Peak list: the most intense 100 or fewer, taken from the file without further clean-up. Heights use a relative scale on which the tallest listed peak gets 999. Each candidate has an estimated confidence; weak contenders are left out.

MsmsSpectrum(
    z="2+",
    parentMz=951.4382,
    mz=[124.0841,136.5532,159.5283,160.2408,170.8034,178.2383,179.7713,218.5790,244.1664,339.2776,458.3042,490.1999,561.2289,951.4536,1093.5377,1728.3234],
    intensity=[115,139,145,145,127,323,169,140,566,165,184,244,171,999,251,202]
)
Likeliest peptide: EYGSAAMVDMM(+15.99)LETLPK
Est. probability: 30%
Alternatives: EYGSAAMVDM(+15.99)MLETLPK, probability 25%
Observed mass: 1900.862 Da
Assigned peaks for the first candidate:
ion	m/z
y2	244.1664
y9	1093.5377
b5-H2O	490.1999
y4	458.3042
b6-H2O	561.2289

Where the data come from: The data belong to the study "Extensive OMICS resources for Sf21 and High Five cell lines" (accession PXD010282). Species in the dataset: Spodoptera frugiperda and Trichoplusia ni. Recorded for this sample: strain: High Five; material: cells; extract: tryptic peptides, high pH reversed-phase prefractionated; method: MaxQuant Andromeda peak list, HCD FTMS. Proteins were proteolysed with trypsin. Fragment peaks have been charge-reduced to 1+ wherever their charge could be determined.